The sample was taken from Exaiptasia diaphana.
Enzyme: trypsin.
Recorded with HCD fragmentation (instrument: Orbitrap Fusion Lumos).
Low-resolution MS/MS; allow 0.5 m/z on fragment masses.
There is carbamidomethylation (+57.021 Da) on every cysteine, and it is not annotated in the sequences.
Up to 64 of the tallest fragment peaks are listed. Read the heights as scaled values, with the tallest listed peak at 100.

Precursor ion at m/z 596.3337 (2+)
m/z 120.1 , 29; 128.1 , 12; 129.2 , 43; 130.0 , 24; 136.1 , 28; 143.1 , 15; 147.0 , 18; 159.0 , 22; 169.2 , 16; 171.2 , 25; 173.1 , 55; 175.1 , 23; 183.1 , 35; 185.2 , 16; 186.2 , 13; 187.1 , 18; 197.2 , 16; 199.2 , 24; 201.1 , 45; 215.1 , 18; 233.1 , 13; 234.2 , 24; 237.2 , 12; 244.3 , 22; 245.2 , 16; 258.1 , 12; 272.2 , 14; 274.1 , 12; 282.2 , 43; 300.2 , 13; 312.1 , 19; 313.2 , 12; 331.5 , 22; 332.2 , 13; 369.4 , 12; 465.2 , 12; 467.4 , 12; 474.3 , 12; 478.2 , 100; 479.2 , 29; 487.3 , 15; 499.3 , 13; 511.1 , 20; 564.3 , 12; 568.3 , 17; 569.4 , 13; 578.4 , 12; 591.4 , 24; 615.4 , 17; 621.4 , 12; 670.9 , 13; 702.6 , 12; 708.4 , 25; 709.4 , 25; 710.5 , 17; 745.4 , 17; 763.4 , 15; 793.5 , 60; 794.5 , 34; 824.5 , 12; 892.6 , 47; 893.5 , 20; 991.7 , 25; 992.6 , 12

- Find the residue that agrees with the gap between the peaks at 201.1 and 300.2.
  Observed difference: 99.1. Matching residue: valine (V). Residue mass: 99.1.

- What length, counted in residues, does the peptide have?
  Length: 11 residues.

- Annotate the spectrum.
  y1	147.0
y2	234.2
y4	478.2
y5	591.4
y7	793.5
y8	892.6
y9	991.7
b2	201.1
b3	300.2
y1-H2O	129.2
b2-H2O	183.1
b3-H2O	282.2
a2	173.1
a3	272.2
imm. F	120.1
y4 13C	479.2
y7 13C	794.5
y8 13C	893.5
y9 13C	992.6

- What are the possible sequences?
  1. VTVVSDIPFSK [confident, 99%]

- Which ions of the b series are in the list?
  b2 and b3.

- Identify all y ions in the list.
  y1, y2, y4, y5, y7, y8 and y9.